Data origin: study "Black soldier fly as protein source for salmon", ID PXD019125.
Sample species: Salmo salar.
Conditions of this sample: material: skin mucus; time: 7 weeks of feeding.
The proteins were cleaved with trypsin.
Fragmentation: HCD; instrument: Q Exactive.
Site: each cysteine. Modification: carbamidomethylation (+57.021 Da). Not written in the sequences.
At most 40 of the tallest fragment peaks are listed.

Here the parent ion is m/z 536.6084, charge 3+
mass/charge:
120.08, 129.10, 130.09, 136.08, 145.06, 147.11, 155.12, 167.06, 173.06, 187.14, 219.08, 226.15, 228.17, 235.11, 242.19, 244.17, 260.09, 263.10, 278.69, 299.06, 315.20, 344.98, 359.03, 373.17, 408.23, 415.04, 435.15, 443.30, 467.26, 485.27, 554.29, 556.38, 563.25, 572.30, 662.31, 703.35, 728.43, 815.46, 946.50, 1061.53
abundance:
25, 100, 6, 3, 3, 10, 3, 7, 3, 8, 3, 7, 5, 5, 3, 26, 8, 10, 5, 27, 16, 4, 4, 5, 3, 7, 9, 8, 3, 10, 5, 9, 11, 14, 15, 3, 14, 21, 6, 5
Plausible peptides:
* VKGDFDMSGDLKAPK (prob. 0.99)
Formula: C70H114N18O23S | Monoisotopic mass: 1606.8025 Da | Error: +0.5 ppm | Share of listed intensity explained: 69% | Precursor neutral mass: 1606.803 Da
Peak identities:
ion	m/z
imm F	120.08
y1-H2O	129.10
y1-NH3	130.09
y1	147.11
y2-H2O	226.15
b2	228.17
y2	244.17
SGD internal	260.09
y5^2	278.69
y3	315.20
SGDL internal	373.17
y8^2	408.23
GDFD internal	435.15
y4	443.30
y5	556.38
b6	662.31
y7	728.43
y8	815.46
y9	946.50
y10	1061.53